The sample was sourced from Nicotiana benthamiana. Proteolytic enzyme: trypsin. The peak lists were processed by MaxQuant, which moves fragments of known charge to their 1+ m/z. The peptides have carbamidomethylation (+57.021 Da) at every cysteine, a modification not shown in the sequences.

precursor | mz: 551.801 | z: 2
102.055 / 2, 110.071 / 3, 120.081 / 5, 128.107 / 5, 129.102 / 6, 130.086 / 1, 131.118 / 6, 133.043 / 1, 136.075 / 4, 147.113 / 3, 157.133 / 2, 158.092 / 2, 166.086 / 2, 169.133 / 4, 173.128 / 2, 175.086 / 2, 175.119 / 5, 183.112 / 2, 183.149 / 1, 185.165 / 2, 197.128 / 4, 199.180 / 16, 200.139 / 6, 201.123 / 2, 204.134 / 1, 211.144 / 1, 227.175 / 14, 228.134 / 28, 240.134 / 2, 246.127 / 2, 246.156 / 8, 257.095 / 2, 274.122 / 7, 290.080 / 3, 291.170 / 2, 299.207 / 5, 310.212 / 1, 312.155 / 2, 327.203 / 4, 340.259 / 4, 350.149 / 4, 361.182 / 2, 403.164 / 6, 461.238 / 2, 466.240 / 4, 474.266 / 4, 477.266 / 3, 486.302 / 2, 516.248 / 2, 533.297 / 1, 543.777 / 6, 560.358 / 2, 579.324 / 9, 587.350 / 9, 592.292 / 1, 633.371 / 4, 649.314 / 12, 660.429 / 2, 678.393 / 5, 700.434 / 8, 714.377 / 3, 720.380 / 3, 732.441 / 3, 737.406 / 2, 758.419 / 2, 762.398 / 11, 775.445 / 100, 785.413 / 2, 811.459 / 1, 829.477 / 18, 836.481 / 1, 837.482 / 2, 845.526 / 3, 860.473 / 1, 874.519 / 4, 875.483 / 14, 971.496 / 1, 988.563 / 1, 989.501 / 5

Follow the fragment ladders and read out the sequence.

In neutral form, the 2+ precursor at m/z 551.801 has a mass of 1101.587 Da.

y ions, from the C-terminus, starting at water plus a proton (19.018):
y1 175.119: +156.101 = R
y2 246.156: +71.037 = A
y3 361.182: +115.026 = D
y4 474.266: +113.084 = L/I
y5 587.350: +113.084 = L/I
y6 700.434: +113.084 = L/I
y7 829.477: +129.043 = E
y8 989.501: +160.024 = C(+57.02)
MH+ minus the last y ion: 113.09 = L/I

b ions, from the N-terminus, starting at a proton (1.007):
b2 274.122: +273.115 = a gap that fits C(+57.02) + L/I, or S + W (order open)
b3 403.164: +129.042 = E
b4 516.248: +113.084 = L/I

The matched sequence, LCEILLDAR, has a theoretical mass of 1101.585 Da. The steps do not tell L from I, so the letters chosen there are not shown by the ladders.

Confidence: 0.99
Peak identities: 829.477 is y7, 587.350 is y5, 246.156 is y2, 700.434 is y6, 274.122 is b2, 403.164 is b3, 175.119 is y1, 989.501 is y8, 474.266 is y4, 246.127 is a2, 102.055 is immonium E, 361.182 is y3, 516.248 is b4, 158.092 is y1-NH3, 811.459 is y7-H2O, 971.496 is y8-H2O, 133.043 is immonium C(cam)